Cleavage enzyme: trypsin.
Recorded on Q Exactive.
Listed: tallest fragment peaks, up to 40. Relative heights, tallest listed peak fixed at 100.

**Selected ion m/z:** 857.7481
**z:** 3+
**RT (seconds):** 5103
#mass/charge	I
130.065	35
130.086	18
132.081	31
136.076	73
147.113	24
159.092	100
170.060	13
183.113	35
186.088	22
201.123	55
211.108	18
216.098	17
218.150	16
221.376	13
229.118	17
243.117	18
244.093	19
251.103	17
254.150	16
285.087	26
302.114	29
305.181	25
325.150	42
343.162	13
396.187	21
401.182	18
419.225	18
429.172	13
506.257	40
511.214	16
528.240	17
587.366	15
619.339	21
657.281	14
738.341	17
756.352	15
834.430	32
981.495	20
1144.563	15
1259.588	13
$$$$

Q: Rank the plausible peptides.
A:
1. EVNADQVATVVWDYFSQLSNSAK (99%)

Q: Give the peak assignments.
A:
147.113,y1
218.150,y2
305.181,y3
419.225,y4
506.257,y5
619.339,y6
834.430,y8
981.495,y9
1144.563,y10
1259.588,y11
229.118,b2
343.162,b3
657.281,b6
756.352,b7
130.086,y1-NH3
211.108,b2-H2O
325.150,b3-H2O
396.187,b4-H2O
511.214,b5-H2O
738.341,b7-H2O
201.123,a2
186.088,internal-NA
216.098,internal-SQ
244.093,internal-DQ
302.114,internal-WD
401.182,internal-VWD
429.172,internal-NADQ
136.076,immonium Y
159.092,immonium W